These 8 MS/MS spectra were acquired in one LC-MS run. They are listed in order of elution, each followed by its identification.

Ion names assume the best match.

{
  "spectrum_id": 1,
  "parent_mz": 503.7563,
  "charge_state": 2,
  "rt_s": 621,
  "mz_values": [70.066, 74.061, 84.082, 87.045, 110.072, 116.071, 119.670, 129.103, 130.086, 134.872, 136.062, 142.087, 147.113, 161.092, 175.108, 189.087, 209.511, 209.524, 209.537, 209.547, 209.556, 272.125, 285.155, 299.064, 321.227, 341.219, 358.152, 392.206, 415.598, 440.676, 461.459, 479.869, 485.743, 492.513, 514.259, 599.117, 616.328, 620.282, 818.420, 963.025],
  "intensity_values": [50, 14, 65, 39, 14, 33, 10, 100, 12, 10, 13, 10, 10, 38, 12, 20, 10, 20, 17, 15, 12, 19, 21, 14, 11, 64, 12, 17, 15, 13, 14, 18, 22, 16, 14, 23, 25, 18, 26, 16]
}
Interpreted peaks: immonium P (70.066), immonium T (74.061), immonium K-NH3 (84.082), y1-H2O (129.103), y1-NH3 (130.086), y1 (147.113), a2 (161.092), b2 (189.087), b3-H2O (272.125), y3 (341.219), y6 (616.328), y8 (818.420)
Candidate sequences:
  STTTSSTPPK: 90%

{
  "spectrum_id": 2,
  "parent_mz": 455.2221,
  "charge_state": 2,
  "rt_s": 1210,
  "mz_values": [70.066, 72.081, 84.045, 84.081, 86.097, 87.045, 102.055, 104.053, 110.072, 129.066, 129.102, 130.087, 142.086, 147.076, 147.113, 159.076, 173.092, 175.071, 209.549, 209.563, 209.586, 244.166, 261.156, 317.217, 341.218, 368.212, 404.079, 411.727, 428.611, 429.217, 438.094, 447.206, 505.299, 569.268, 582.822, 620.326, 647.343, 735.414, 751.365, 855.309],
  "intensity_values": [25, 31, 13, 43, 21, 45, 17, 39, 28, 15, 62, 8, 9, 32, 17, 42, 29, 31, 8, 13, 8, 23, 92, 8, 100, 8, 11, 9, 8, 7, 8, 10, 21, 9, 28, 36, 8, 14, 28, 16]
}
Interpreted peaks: immonium V (72.081), immonium K-NH3 (84.081), immonium M (104.053), y1-H2O (129.102), y1-NH3 (130.087), y1 (147.113), b2 (159.076), y3 (317.217), y5 (505.299), y6 (620.326), y7 (751.365)
Candidate sequences:
  SAMDSTVAK: 99%

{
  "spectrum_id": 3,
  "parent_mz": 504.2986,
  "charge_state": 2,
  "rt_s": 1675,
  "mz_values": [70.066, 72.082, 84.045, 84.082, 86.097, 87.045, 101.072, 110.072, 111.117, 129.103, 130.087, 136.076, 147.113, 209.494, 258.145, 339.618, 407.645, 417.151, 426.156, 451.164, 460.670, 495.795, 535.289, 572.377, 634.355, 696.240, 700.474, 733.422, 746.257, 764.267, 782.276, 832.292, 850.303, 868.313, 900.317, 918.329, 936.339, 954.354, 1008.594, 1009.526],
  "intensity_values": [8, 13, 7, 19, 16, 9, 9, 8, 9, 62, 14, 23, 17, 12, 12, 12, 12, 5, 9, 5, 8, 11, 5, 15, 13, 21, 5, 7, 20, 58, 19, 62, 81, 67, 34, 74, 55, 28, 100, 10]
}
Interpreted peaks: immonium V (72.082), immonium Q-NH3 (84.045), immonium K-NH3 (84.082), immonium Q (101.072), y1-H2O (129.103), y1-NH3 (130.087), immonium Y (136.076), y1 (147.113), y2-NH3 (258.145), b5 (535.289), y5 (572.377), b6 (634.355), y6 (700.474), b7 (733.422)
Candidate sequences:
  GSYKVVVQK: 90%

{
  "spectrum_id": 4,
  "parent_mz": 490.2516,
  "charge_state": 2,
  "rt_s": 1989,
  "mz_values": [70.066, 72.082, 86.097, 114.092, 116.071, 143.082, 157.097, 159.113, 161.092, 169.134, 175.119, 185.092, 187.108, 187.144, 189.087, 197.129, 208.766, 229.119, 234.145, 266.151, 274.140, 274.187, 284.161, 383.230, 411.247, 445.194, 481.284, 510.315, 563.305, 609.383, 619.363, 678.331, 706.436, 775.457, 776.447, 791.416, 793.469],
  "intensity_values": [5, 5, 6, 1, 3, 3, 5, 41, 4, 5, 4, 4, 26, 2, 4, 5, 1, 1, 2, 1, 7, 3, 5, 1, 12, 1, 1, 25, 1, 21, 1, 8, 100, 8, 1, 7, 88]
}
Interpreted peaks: immonium L/I (86.097), a2 (161.092), b2 (189.087), y2 (234.145), b3-H2O (284.161), y5 (563.305), y6 (678.331), y7 (791.416)
Candidate sequences:
  STIDDTISK: 90%
Probable co-eluting peptide: SVSPVVHVR [z=2] - y1 (175.119), b2 (187.108), b3 (274.140), y2 (274.187), y3 (411.247), y4 (510.315), y5 (609.383), y6 (706.436), y7 (793.469)

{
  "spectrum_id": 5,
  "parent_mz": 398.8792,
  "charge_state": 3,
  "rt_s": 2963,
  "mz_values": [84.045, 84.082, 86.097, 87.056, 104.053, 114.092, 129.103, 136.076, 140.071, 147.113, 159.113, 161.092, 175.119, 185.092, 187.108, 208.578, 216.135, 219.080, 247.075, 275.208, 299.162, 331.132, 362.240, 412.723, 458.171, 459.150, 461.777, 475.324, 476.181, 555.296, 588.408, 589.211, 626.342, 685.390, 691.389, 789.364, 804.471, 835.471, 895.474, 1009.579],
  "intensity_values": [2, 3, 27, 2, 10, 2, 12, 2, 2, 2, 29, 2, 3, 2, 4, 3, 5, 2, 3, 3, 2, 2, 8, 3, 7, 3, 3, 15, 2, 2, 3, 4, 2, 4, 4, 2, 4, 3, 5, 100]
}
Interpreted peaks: immonium Q-NH3 (84.045), immonium K-NH3 (84.082), immonium L/I (86.097), immonium M (104.053), y1-H2O (129.103), y1 (147.113), y2 (275.208), y3 (362.240), b4-H2O (458.171), y4 (475.324), b4 (476.181), y5 (588.408), b5-H2O (589.211)
Candidate sequences:
  QTMDMIISKK: 99%

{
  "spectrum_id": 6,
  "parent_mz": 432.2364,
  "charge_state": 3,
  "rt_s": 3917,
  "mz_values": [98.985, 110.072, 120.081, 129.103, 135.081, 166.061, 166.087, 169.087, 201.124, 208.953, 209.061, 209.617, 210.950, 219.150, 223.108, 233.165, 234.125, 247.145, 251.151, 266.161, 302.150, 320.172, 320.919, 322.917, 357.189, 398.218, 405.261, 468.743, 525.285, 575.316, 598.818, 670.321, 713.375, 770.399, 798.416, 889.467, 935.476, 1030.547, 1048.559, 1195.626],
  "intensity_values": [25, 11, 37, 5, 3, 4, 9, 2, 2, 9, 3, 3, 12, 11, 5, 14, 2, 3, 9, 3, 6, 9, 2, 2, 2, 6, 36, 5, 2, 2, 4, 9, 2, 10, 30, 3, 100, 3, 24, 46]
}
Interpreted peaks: immonium H (110.072), immonium F (120.081), y1 (166.087), a2 (219.150), y2 (223.108), b2 (247.145), int IH (251.151), int HK (266.161), int FIH (398.218), y6 (670.321), y7 (798.416), y8 (935.476), y9-H2O (1030.547), y9 (1048.559), y10 (1195.626)
Candidate sequences:
  VFIHKDKGFGF: 99%

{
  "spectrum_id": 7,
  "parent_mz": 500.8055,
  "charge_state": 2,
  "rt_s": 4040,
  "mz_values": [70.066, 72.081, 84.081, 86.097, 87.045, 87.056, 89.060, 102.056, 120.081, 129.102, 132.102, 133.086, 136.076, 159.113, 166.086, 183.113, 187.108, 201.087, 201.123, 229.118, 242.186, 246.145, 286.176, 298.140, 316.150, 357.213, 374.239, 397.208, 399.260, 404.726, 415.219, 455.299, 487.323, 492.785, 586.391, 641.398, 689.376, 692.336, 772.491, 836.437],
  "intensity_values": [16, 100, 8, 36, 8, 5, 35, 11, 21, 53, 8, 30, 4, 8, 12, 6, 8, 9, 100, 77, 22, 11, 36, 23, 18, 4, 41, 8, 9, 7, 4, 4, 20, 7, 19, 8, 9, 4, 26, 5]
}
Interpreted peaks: immonium V (72.081), immonium K-NH3 (84.081), immonium L/I (86.097), immonium N (87.056), immonium E (102.056), y1 (132.102), int SV-CO (159.113), int SV (187.108), a2 (201.123), b2 (229.118), int IK (242.186), y2 (246.145), int SVV (286.176), b3-H2O (298.140), b3 (316.150), y3-NH3 (357.213), y3 (374.239), b4-H2O (397.208), int SVVI (399.260), b4 (415.219), int VIKN (455.299), y4 (487.323), y5 (586.391), y7 (772.491)
Candidate sequences:
  VESVVIKNL: 99%

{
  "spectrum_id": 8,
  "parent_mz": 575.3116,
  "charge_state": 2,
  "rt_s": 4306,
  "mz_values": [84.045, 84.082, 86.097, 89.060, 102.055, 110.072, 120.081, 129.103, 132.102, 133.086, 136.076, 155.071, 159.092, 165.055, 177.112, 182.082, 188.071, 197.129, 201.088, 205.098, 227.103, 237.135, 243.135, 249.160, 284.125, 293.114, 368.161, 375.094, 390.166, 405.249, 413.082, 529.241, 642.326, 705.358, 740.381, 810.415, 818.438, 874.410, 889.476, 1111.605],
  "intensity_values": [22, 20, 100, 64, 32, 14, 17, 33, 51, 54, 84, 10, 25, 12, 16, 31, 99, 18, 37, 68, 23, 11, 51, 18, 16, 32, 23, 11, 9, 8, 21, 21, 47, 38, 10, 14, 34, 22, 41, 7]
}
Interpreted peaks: immonium E-H2O (84.045), immonium K-NH3 (84.082), immonium L/I (86.097), immonium E (102.055), y1 (132.102), immonium Y (136.076), y2-H2O (243.135), b3 (405.249), b6 (705.358), b7 (818.438), b8 (889.476)
Candidate sequences:
  KYIDQGIAEL: 90%
  VHLPEELAEL: 5%
More than one peptide fits the precursor and some of the fragments.

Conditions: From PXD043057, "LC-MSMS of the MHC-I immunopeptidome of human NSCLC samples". Sample source (organism): Homo sapiens. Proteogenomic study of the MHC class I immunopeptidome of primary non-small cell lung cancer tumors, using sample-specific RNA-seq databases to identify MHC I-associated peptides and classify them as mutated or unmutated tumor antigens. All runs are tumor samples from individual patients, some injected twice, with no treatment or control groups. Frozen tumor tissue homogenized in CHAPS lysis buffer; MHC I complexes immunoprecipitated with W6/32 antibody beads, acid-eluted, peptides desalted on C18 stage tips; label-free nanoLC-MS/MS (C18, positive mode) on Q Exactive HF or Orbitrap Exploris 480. Sample conditions: material: lung tumor tissue; clinical group: non-small cell lung carcinoma; extract: MHC class I immunoprecipitation (W6/32), eluted peptides. The peptides were measured without protease digestion.